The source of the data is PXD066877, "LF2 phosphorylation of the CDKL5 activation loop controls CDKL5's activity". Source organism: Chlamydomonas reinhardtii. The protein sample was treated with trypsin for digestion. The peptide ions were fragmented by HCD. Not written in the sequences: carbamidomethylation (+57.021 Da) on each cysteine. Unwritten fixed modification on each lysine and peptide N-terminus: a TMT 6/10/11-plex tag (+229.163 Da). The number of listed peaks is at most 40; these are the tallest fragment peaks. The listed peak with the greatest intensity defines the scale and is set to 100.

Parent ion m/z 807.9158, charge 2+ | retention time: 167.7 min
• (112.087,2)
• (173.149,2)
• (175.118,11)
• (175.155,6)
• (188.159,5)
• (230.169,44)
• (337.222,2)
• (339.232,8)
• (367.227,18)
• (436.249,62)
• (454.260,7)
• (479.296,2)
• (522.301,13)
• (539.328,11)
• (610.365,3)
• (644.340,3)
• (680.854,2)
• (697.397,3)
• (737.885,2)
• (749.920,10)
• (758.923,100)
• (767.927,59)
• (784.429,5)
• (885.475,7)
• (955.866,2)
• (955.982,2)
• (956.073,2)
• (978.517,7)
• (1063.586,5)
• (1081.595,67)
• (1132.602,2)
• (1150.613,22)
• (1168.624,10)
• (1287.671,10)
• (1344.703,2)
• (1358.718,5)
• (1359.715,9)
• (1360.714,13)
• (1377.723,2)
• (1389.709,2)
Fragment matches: 758.923: p-H3PO4^2; 1081.595: y11; 436.249: b2-H3PO4; 230.169: tag ion; 1150.613: y12-H3PO4; 367.227: b1; 522.301: y5-NH3; 175.118: y1; 539.328: y5; 339.232: a1; 885.475: y9; 978.517: b8-H3PO4; 1063.586: y11-H2O; 784.429: y8; 697.397: y7; 610.365: y6; 112.087: immonium R-NH3
Proposed sequence: HS[+79.9663]PVTSSAPGPLR (99%)
PTMs: phosphorylation on S2 | Formula: C64[13C]4H113N19[15N]O23P | Calculated mass: 1613.8130 Da | Matched intensity: 71% | Bond coverage: 8 of 12 | From protein: Uncharacterized protein (CHLRE_12g484900v5, A0A2K3D1R4) | Protein's organism: Chlamydomonas reinhardtii